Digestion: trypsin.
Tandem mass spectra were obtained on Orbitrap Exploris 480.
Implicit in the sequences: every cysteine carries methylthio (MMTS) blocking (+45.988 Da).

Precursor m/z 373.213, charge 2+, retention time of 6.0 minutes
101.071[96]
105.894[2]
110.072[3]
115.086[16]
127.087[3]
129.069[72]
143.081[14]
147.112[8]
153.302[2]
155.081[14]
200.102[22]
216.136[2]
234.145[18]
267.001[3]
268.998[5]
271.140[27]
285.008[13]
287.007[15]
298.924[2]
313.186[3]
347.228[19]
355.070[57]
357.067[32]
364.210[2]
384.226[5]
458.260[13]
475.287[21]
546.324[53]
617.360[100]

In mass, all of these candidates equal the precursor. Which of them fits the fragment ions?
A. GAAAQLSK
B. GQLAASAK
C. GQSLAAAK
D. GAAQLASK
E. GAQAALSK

Best fit: A

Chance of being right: 99%
Peak labels:
y_1 147.112
y_2 234.145
y_3 347.228
y_4 475.287
y_5 546.324
y_6 617.360
b_3 200.102
b_4 271.140
y_2-H2O 216.136
y_4-NH3 458.260
a_2 101.071
precursor-H2O^2 364.210
internal-AA-CO 115.086
internal-AA 143.081
internal-AQL 313.186
internal-AAQL 384.226